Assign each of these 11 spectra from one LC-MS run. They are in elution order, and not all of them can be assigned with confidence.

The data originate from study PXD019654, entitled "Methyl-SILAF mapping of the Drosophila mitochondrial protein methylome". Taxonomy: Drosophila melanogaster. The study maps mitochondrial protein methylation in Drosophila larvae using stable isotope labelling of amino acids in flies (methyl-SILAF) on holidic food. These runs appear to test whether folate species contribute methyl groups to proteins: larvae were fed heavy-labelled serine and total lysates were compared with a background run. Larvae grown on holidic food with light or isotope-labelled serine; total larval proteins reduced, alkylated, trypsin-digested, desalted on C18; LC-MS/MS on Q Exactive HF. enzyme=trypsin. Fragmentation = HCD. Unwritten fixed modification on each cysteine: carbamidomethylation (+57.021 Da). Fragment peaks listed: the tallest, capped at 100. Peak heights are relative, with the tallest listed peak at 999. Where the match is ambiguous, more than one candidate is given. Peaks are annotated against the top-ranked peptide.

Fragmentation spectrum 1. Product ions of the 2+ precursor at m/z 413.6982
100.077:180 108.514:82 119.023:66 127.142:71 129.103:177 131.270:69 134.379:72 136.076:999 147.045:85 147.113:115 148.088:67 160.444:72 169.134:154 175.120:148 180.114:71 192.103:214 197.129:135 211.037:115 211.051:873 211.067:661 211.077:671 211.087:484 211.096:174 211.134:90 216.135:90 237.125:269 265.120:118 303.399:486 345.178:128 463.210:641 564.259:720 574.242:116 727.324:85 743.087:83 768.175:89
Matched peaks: 175.120 -> y1; 727.324 -> y6
Match: VFCSTGR (very low, 35%)
Observed mass: 825.382 Da

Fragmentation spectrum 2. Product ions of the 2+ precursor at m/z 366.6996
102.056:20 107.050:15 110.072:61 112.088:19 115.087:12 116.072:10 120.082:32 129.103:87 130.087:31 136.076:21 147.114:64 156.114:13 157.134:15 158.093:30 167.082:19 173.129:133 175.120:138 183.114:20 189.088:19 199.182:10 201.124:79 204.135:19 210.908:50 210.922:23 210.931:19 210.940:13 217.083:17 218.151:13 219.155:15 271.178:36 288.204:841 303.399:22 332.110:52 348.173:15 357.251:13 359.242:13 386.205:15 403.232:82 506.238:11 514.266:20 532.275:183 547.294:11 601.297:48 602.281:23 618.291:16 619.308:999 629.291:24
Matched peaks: 102.056 -> immonium E; 129.103 -> y1-H2O; 130.087 -> y1-NH3; 147.114 -> y1; 173.129 -> a2; 183.114 -> b2-H2O; 201.124 -> b2; 218.151 -> y2; 386.205 -> b4; 514.266 -> y5-H2O; 532.275 -> y5; 601.297 -> y6-H2O; 602.281 -> y6-NH3; 619.308 -> y6
Match: LSANEAK (fairly high, 85%)
Modified residues: none
Precursor error: +4.5 ppm
Share of listed intensity explained: 50%
Observed mass: 731.385 Da
Residues the ladder does not order: A3-N4

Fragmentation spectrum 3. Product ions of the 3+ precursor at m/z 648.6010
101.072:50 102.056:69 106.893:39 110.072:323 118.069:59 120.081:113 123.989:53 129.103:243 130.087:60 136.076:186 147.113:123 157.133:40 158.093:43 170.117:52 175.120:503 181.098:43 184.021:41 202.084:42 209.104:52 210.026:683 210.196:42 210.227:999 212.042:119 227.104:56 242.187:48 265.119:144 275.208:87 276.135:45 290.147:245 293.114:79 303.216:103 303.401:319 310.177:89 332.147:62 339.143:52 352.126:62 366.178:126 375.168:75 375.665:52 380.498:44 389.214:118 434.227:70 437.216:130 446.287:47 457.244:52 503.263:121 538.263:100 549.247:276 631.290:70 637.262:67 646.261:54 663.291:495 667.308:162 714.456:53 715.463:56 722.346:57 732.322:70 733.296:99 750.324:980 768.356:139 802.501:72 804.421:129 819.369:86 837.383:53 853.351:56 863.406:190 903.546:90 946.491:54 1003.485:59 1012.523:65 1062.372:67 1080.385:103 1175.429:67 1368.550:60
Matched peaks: none made
Match: unidentified
Observed mass: 1942.781 Da

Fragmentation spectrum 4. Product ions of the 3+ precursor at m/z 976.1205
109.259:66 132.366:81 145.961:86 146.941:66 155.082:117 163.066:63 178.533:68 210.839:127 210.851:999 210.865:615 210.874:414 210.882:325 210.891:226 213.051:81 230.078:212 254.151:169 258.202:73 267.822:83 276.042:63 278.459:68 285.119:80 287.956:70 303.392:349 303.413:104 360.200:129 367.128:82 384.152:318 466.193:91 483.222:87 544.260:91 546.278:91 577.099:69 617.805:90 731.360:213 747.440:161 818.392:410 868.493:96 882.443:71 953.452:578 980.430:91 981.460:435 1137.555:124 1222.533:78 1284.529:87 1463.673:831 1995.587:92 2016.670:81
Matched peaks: none made
Match: no peptide assigned
Observed mass: 2925.340 Da

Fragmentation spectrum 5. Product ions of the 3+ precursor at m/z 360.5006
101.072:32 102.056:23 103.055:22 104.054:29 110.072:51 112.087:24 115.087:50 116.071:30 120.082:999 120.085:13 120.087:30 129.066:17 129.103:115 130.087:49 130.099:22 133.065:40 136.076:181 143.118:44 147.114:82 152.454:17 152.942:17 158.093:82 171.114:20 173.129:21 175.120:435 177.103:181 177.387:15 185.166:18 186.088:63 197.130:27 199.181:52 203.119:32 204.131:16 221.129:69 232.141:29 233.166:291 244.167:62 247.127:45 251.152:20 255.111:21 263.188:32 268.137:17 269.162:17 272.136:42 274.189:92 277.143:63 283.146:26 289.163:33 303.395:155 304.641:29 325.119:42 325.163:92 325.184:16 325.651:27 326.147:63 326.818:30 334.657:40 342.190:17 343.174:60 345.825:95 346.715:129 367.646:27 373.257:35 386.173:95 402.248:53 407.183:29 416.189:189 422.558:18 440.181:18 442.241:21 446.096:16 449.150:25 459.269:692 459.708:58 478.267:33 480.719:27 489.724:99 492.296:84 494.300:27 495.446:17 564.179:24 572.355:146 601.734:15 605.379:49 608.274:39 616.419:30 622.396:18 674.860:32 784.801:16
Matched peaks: none made
Match: no reliable match
Observed mass: 1078.480 Da

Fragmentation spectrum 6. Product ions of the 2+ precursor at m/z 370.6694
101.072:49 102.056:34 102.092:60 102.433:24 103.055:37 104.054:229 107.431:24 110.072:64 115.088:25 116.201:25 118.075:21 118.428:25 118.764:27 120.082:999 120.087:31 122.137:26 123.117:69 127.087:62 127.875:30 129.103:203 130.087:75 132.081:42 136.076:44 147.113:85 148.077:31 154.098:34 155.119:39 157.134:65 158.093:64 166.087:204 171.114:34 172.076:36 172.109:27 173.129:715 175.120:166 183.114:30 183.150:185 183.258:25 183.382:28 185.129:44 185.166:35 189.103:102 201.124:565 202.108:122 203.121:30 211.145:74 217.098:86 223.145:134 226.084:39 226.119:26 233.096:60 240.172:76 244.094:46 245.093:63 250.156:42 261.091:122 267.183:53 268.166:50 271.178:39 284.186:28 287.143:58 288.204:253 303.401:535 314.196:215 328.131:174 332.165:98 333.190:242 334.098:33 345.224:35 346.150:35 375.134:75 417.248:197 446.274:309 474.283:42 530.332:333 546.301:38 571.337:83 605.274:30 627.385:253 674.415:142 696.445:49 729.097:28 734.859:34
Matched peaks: none made
Match: unidentified
Observed mass: 739.324 Da

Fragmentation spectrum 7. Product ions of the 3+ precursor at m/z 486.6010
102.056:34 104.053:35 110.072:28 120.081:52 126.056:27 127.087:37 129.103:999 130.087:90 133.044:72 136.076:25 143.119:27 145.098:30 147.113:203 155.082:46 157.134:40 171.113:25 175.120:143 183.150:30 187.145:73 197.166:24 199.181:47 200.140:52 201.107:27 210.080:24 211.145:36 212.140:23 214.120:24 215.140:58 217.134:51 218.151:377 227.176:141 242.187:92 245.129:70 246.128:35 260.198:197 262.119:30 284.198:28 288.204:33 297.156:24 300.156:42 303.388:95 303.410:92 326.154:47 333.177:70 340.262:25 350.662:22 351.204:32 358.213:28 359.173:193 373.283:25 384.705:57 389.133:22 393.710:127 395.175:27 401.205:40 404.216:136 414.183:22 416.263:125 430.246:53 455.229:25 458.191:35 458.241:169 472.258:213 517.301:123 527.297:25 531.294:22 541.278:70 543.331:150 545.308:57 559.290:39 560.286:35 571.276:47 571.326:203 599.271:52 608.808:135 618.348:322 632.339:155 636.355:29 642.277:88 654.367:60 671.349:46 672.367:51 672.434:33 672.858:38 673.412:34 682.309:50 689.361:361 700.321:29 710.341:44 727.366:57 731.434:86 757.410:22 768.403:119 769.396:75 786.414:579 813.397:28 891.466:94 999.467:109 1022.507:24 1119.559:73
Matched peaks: 104.053 -> immonium M; 129.103 -> y1-H2O; 130.087 -> y1-NH3; 133.044 -> immonium C(cam); 147.113 -> y1; 200.140 -> y2-H2O; 218.151 -> y2; 242.187 -> b2; 300.156 -> int LAD; 326.154 -> int PPM; 333.177 -> y3; 389.133 -> int PMC; 401.205 -> int TLAD; 404.216 -> y4; 517.301 -> y5; 560.286 -> y10(2+); 599.271 -> int PPMCI; 608.808 -> y11(2+); 618.348 -> y6; 672.858 -> y12(2+); 700.321 -> int PPMCIT; 710.341 -> b6-NH3; 727.366 -> b6; 731.434 -> y7; 891.466 -> y8; 1022.507 -> y9; 1119.559 -> y10
Match: IKPPMCITLADAK (high, 99%)
Modified residues: only the fixed ones
Precursor error: +2.0 ppm
Share of listed intensity explained: 39%
Observed mass: 1456.781 Da
Residues the ladder does not order: none

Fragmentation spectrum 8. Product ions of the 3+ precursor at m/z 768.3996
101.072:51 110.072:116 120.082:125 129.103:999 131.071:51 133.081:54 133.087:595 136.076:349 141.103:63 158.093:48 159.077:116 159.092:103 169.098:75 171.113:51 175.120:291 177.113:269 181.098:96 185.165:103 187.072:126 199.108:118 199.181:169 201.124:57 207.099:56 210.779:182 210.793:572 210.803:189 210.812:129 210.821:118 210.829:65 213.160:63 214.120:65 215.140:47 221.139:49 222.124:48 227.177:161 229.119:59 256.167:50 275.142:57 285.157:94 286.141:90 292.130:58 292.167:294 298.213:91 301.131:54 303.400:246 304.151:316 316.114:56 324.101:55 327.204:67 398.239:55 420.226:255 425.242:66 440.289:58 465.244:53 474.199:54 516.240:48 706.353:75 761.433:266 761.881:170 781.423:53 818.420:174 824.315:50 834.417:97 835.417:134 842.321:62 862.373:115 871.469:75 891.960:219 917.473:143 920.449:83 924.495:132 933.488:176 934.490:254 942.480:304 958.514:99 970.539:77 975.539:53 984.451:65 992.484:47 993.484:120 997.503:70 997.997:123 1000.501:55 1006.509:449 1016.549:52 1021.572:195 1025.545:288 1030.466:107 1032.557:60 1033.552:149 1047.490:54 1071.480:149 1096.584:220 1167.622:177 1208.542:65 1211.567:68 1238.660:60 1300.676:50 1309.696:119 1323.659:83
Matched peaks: 101.072 -> immonium Q; 120.082 -> immonium F; 136.076 -> immonium Y; 158.093 -> y1-NH3; 175.120 -> y1; 275.142 -> b2-NH3; 292.167 -> b2; 420.226 -> b3; 761.881 -> y14(2+); 781.423 -> b6; 818.420 -> y15(2+); 891.960 -> y16(2+); 942.480 -> y17(2+); 958.514 -> y8-NH3; 975.539 -> y8; 997.503 -> y18-H2O(2+); 997.997 -> y18-NH3(2+); 1006.509 -> y18(2+); 1211.567 -> b11-H2O
Match: YKQTFLSCGGSVPTAEVFRR (fairly high, 90%)
Modified residues: only the fixed ones
Precursor error: +10.5 ppm
Share of listed intensity explained: 24%
Observed mass: 2302.177 Da
Residues the ladder does not order: Y1-K2, S7-V12, P13-R19

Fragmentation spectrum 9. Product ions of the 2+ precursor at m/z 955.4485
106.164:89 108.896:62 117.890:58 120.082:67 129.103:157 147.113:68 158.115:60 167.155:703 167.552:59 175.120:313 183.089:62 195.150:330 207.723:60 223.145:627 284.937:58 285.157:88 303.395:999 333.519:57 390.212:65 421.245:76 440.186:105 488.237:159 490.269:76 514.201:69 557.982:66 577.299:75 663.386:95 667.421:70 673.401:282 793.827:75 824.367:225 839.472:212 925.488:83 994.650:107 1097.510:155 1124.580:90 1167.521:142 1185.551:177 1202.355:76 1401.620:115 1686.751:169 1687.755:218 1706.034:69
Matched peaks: none made
Match: no peptide assigned
Observed mass: 1908.882 Da

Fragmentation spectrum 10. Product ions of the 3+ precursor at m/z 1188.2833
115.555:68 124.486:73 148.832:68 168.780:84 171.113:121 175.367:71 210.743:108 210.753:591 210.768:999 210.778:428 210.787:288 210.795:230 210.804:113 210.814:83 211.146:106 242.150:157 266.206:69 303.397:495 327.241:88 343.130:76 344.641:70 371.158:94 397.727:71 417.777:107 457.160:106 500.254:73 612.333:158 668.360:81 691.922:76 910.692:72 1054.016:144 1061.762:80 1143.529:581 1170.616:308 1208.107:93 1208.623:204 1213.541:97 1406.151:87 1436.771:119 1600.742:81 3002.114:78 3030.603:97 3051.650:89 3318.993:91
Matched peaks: none made
Match: unassigned
Observed mass: 3561.828 Da

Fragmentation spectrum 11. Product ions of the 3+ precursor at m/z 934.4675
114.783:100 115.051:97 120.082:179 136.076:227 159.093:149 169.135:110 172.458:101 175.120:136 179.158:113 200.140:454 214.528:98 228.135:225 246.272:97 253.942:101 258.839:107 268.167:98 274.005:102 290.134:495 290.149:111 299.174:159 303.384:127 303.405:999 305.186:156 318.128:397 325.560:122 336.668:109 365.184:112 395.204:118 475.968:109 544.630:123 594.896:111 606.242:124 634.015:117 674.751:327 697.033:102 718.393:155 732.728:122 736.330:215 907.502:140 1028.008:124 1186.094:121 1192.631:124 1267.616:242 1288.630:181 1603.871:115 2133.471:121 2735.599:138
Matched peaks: none made
Match: unassigned
Observed mass: 2800.381 Da